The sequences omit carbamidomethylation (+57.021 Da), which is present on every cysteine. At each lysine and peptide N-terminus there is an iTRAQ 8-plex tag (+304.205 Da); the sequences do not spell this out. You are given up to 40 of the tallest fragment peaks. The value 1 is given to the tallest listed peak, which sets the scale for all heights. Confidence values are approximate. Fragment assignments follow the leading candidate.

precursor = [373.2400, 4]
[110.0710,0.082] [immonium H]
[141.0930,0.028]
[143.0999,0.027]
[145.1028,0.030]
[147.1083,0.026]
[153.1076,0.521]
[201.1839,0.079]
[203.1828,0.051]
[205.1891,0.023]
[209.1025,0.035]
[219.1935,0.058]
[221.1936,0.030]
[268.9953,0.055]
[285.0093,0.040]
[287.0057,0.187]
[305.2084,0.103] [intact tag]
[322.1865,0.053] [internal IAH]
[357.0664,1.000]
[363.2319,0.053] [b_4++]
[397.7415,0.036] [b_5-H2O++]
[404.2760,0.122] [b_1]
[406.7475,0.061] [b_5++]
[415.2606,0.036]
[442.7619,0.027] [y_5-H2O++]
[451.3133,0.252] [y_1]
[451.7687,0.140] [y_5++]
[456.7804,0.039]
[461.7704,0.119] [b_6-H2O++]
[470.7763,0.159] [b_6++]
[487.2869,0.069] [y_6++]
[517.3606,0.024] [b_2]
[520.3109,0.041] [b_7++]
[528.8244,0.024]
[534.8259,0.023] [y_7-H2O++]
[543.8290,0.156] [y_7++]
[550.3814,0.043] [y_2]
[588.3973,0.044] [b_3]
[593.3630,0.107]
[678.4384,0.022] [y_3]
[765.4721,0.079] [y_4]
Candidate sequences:
1) VIAHSQVK [good]
Chemical formula: C53[13C]14H116N18[15N]2O17
Calculated monoisotopic mass: 1488.9238 Da
Error: +4.8 ppm
Matched intensity: 42%
Residues whose order the peaks leave open: none

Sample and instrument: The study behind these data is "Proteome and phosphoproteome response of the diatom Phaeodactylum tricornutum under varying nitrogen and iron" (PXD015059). The biological material was derived from Phaeodactylum tricornutum. Sample conditions: material: cells; fraction: fraction 2. Instrument: LTQ Orbitrap Velos.